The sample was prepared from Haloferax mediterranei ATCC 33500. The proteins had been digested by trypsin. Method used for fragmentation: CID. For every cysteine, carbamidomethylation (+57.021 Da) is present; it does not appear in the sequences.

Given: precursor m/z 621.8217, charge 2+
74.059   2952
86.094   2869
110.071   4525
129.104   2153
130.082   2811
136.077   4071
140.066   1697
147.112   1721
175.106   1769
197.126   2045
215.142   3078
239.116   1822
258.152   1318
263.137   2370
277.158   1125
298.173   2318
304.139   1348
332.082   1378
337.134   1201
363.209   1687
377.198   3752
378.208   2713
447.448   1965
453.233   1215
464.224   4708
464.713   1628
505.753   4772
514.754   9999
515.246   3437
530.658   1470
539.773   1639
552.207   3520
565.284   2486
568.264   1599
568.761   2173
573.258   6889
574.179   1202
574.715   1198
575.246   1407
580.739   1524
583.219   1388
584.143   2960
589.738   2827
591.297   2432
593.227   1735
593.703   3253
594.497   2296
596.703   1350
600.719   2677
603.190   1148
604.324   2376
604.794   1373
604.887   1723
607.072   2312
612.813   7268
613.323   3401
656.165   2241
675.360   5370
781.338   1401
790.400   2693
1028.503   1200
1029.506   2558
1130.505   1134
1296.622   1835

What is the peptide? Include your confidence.
1. LTTHDAGGITEK	high

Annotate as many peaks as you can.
{"147.11": "y1", "377.20": "y3", "604.32": "y6", "675.36": "y7", "790.40": "y8", "464.22": "y9(2+)", "1028.50": "y10", "514.75": "y10(2+)", "565.28": "y11(2+)", "215.14": "b2", "568.26": "b5", "505.75": "y10-H2O(2+)", "197.13": "b2-H2O", "298.17": "b3-H2O", "539.77": "b11-H2O(2+)", "612.81": "precursor-H2O(2+)", "74.06": "T immonium", "86.09": "L/I immonium", "110.07": "H immonium"}

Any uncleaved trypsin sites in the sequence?
Missed cleavages: none.

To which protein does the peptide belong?
Putative pterin-4-alpha-carbinolamine dehydratase (phhB, I3R6Z6), residues 68 to 79.